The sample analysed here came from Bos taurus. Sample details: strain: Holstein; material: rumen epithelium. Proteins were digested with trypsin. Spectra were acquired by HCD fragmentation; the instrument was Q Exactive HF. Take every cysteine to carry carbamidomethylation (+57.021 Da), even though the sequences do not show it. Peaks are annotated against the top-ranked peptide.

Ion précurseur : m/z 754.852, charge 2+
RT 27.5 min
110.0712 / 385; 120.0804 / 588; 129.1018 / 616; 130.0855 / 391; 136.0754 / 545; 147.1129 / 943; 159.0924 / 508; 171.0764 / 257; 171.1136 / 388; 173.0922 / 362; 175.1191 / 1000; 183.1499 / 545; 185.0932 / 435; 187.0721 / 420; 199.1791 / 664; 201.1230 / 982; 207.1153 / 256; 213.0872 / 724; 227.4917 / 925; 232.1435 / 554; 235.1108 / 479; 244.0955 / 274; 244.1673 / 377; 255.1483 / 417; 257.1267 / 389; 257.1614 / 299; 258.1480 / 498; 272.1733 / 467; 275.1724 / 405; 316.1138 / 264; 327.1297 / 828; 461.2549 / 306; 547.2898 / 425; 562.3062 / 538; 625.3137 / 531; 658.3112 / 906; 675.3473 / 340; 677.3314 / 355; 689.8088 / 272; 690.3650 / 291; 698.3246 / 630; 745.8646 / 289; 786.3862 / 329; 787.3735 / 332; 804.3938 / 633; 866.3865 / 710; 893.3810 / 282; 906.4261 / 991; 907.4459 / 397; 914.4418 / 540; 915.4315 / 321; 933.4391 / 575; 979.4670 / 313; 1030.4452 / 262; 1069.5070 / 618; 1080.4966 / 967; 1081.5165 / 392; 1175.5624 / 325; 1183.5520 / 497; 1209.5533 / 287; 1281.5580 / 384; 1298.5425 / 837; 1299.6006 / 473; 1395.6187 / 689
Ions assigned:
ion	m/z
y1-H2O	129.1018
y1-NH3	130.0855
immonium Y	136.0754
y1	147.1129
immonium W	159.0924
a2	183.1499
y2-H2O	257.1614
y2-NH3	258.1480
y2	275.1724
y3	461.2549
y4	562.3062
y5	677.3314
y11-NH3(2+)	689.8088
y11(2+)	698.3246
precursor-H2O(2+)	745.8646
y6-H2O	787.3735
y7	906.4261
b9-H2O	1030.4452
y8	1069.5070
y9	1183.5520
y10-NH3	1281.5580
y10	1298.5425
y11	1395.6187
Proposed peptide: LPDNYTQDTWQK [0.99]
Molecular formula: C67H97N17O23; Calculated mass: 1507.6943 Da; Bonds covered: 10 of 11; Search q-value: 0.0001; Protein match: Cullin 4A (CUL4A, F1N3S4); Neutral mass: 1507.689 Da; Stretches of unproven order: T6-Q7